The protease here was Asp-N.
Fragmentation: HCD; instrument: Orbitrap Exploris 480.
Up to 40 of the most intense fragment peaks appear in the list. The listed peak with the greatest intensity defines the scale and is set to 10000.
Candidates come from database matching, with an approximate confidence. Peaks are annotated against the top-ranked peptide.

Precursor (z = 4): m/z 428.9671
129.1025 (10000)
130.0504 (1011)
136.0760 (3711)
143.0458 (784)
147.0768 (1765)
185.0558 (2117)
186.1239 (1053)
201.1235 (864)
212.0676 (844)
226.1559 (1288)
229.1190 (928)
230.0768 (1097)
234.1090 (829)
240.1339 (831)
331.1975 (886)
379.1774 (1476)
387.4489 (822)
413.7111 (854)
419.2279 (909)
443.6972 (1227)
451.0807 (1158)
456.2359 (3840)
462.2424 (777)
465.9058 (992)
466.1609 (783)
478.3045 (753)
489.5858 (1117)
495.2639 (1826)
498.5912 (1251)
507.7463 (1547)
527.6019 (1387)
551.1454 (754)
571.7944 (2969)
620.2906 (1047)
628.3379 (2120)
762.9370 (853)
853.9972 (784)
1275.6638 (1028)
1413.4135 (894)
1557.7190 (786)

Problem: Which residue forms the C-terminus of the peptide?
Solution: That is glutamine (Q).

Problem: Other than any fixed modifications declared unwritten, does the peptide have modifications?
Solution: No, none to report.

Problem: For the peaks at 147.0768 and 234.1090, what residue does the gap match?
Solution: They sit 87.0322 apart, and that matches serine (S) (residue mass 87.0320).

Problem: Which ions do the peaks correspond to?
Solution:
y1 +Q: 147.0768
y2 +S: 234.1090
y5 +EEK: 620.2906
y6++ +H: 379.1774
y7++ +E: 443.6972
y8++ +K: 507.7463
y9++ +K: 571.7944
y10++ +I: 628.3379
y10+++: 419.2279
y11+++ +E: 462.2424
y12+++ +V: 495.2639
b2 +DN: 230.0768
y1-NH3: 130.0504
b2-H2O: 212.0676

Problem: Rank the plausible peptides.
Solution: DNVEIKKEHEEKSQ
P(correct): 99%

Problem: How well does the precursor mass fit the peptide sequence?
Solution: The calculated m/z equals 428.9667; accordingly, the error equals +0.9 ppm.

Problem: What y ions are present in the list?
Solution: y1, y2, y5, y6, y7, y8, y9, y10, y11 and y12.

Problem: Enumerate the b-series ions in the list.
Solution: b2.

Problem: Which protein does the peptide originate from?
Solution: Venom dipeptidyl peptidase 4 (LOC113501552, A0A7E5WD01), residues 564 to 577.